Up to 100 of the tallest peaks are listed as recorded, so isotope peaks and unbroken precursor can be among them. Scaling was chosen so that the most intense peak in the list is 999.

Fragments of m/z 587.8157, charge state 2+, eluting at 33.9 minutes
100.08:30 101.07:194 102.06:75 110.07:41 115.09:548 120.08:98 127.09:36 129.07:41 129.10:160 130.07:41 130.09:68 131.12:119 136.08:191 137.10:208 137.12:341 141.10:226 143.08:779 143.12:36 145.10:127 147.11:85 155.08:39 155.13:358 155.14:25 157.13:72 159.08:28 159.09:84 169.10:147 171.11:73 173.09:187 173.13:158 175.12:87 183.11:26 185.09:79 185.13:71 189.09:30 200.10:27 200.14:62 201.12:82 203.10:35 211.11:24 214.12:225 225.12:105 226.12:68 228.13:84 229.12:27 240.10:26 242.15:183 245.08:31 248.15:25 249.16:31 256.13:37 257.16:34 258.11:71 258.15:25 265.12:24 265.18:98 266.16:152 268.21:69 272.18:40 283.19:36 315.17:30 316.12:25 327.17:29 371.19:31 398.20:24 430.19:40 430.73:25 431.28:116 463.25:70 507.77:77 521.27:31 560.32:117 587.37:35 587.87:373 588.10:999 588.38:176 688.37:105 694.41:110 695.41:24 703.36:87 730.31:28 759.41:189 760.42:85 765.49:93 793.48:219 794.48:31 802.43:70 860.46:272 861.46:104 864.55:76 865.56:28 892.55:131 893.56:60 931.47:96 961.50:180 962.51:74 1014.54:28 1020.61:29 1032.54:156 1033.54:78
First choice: AAATTAQEYLK(+8.01), probability 0.99
Modifications: a heavy SILAC label on K11; Calculated monoisotopic mass: 1173.6121 Da; Mass error: +4.0 ppm; Share of listed intensity explained: 40%; Neutral mass: 1173.617 Da
Ion assignments: 101.07 imm Q | 102.06 imm E | 115.09 a2 | 136.08 imm Y | 137.12 y1-H2O | 143.08 b2 | 155.13 y1 | 214.12 b3 | 268.21 y2 | 315.17 b4 | 398.20 b5-H2O | 430.19 int TAQE | 430.73 y7²⁺ | 431.28 y3 | 507.77 y9-H2O²⁺ | 560.32 y4 | 688.37 y5 | 759.41 y6 | 760.42 y6 13C | 860.46 y7 | 861.46 y7 13C | 961.50 y8 | 962.51 y8 13C | 1014.54 y9-H2O | 1032.54 y9 | 1033.54 y9 13C

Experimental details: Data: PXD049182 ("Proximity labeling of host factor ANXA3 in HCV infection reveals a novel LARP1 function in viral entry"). SILAC-labeled Huh7.5 cells, biotin labeling, streptavidin pull-down of mixed light/heavy lysates, SDS-PAGE and in-gel trypsin digestion; nanoAcquity C18 60 min gradient, Q Exactive DDA top15 HCD. Recorded for this sample: organism: Homo sapiens; hepatitis C virus; strain: Huh7.5; material: cell lysate streptavidin pull-down; extract: biotinylated proteins, streptavidin enrichment, in-gel trypsin digest. The proteins had been digested by trypsin. The peptide ions were fragmented by HCD; the mass spectrometer was Q Exactive.